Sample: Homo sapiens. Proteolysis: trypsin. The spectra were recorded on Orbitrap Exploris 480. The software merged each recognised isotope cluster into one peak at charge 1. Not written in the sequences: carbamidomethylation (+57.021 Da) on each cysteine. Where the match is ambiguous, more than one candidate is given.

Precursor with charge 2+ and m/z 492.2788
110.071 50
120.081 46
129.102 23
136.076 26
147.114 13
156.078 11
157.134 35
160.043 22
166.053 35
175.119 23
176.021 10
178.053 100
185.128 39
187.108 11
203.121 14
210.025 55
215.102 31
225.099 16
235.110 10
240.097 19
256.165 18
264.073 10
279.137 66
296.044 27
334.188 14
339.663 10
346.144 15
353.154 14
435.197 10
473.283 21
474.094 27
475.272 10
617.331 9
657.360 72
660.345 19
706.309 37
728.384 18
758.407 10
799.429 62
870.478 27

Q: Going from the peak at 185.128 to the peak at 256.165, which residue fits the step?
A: The difference is 71.037, which corresponds to alanine (A), residue mass 71.037.

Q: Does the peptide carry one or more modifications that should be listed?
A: No, none.

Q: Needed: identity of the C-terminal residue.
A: Lysine, symbol K.

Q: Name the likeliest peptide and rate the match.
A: LAAAPQVGEK
Confidence in the match: secure

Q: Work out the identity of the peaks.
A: 657.36 [y6]; 799.43 [y8]; 185.13 [b2]; 157.13 [a2]; 870.48 [y9]; 129.10 [y1-H2O]; 728.38 [y7]; 256.17 [b3]; 147.11 [y1]

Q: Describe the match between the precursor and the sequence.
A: Calculated m/z: 492.2796; error: -1.7 ppm.

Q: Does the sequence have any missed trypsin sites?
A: Count: 0.

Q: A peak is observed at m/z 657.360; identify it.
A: The signal at m/z 657.360 corresponds to y6, namely the last 6 residues (PQVGEK), charge 1+.

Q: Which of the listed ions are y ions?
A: y1, y6, y7, y8 and y9.